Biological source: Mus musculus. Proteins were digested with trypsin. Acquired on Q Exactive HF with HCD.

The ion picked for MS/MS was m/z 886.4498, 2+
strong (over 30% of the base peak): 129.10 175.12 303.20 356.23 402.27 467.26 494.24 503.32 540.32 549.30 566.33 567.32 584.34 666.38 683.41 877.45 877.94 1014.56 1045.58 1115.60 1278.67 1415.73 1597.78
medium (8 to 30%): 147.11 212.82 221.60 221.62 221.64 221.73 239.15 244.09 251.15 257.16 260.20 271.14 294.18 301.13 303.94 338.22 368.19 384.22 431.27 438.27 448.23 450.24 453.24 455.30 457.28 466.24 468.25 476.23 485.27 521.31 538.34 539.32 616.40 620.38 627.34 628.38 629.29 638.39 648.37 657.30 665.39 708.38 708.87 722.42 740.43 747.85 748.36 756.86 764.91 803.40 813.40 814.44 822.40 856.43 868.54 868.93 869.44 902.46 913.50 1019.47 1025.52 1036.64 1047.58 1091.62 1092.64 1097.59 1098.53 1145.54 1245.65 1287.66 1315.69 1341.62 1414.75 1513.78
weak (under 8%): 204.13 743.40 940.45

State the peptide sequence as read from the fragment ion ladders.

A neutral mass of 1770.885 Da follows from the precursor at m/z 886.4498 with charge 2+.

y ladder as read from the C-terminus, with water plus a proton (19.018) as the base:
y1 147.11: +128.09 = K
y2 260.20: +113.09 = L/I
y? 628.38: +368.18 = a gap that this step does not resolve
y? 743.40: +115.02 = D
y? 814.44: +71.04 = A
y? 913.50: +99.06 = V
y? 1014.56: +101.06 = T
y? 1115.60: +101.04 = T
y? 1278.67: +163.07 = Y
y? 1415.73: +137.06 = H
Difference between MH+ and the last y ion: 356.16 = a gap that this step does not resolve

b series, read from the N-terminus, starting from a proton (1.007):
b2 244.09: +243.08 = perhaps D + Q, or E + N, or G + W (order unknown)
b4 494.24: +250.15 = perhaps H + L/I (order unknown)
b5 657.30: +163.06 = Y

From b 244.09, y 1415.73 and the neutral mass: 113.08 = L/I

Sequence with mass gaps: [gap 243.08]LHYTTVAD[gap 368.18]LK. Any L could be I.

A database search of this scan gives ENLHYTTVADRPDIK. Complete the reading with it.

EN weighs 243.086, for the gap of 243.08.
RPD weighs 368.181, for the gap of 368.18.
Peptide mass: 1770.890 Da (calculated).

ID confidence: 99%
Marked peaks:
129.10 → y1-18
147.11 → y1
244.09 → b2
260.20 → y2
466.24 → a4
476.23 → b4-18
494.24 → b4
549.30 → y10-18^2
628.38 → y5
657.30 → b5
708.38 → y12^2
743.40 → y6
747.85 → b13-18^2
756.86 → b13^2
764.91 → y13^2
813.40 → b14^2
814.44 → y7
877.45 → parent-18^2
877.94 → parent-17^2
913.50 → y8
940.45 → b8-18
1014.56 → y9
1097.59 → y10-18
1115.60 → y10
1278.67 → y11
1415.73 → y12
Probably co-isolated: VRELENEVENEQKR (2+, m/z 886.45): y1 175.12, y3 431.27, b5 627.34, y6 803.40, b11 1341.62, b13 1597.78